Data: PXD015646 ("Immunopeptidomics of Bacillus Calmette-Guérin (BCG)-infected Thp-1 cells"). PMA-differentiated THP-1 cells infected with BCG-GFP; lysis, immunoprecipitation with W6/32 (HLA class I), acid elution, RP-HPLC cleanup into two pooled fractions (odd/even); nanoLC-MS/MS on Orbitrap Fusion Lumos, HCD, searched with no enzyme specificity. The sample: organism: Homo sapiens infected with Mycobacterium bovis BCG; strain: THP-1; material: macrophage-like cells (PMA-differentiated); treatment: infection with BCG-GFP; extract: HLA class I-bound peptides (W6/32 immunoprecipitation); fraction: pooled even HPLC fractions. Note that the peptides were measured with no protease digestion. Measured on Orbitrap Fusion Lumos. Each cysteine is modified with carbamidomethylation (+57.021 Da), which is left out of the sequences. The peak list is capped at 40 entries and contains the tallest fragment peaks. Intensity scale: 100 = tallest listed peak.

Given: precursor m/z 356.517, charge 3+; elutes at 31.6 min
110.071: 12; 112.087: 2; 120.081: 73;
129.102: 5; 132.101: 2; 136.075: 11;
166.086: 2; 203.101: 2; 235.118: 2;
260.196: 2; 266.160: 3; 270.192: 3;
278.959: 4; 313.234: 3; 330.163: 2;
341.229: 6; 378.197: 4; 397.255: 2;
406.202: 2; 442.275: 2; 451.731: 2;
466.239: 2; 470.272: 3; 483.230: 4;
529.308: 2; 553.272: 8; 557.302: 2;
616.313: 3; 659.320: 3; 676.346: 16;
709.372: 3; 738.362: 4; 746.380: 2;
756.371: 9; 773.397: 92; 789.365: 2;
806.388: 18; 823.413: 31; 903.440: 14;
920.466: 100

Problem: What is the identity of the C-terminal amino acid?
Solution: Phenylalanine (F)

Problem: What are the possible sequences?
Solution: FPNRSGSRF [confident]

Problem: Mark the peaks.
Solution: y1 = 166.086 | y4 = 466.239 | y5 = 553.272 | y6 = 709.372 | y7 = 823.413 | y8 = 920.466 | b6 = 659.320 | b6(2+) = 330.163 | b8(2+) = 451.731 | y7-NH3 = 806.388 | y8-NH3 = 903.440 | immonium R-NH3 = 112.087 | immonium F = 120.081

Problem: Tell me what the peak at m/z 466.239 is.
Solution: The ion y4 gives the peak at m/z 466.239; it corresponds to the last 4 residues (GSRF), charge 1+.

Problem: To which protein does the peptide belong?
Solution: Mesoderm induction early response protein 2 (MIER2, Q8N344, Homo sapiens), residues 159 to 167.